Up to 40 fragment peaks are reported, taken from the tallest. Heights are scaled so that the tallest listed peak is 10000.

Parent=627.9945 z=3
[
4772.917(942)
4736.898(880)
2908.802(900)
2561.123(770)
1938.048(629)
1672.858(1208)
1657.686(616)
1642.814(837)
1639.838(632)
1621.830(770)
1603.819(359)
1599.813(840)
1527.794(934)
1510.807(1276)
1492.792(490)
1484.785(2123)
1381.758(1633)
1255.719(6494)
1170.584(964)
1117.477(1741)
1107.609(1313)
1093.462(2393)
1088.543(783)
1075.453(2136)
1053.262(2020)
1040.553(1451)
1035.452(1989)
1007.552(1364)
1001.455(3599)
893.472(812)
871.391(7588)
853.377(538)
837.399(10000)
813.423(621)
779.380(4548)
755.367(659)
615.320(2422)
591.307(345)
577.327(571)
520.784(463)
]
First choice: EIEEEVIAEEKIEPPK
Confidence: very likely, 90%
Molecular formula: C83H136N18O31
Mass error: -0.1 ppm
Backbone bonds with an ion: 5 of 15
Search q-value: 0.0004
Protein's organism: Clostridioides difficile
Measured neutral mass: 1880.962 Da
Order not fixed by the main ion series: E1-I2, E5-V6, A8-K16
Ion assignments:
520.78 → y9^2
577.33 → y10^2
1040.55 → y9
1381.76 → y12
1492.79 → y13-18
1510.81 → y13
1621.83 → y14-18
1639.84 → y14

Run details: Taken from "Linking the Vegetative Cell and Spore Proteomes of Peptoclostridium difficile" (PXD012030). The specimen is from Clostridioides difficile 630. The sample: strain: 630; method: 15N metabolic labelling; ZIC-HILIC fractionation; nanoLC FT-ICR MS/MS. Proteins were proteolysed with trypsin.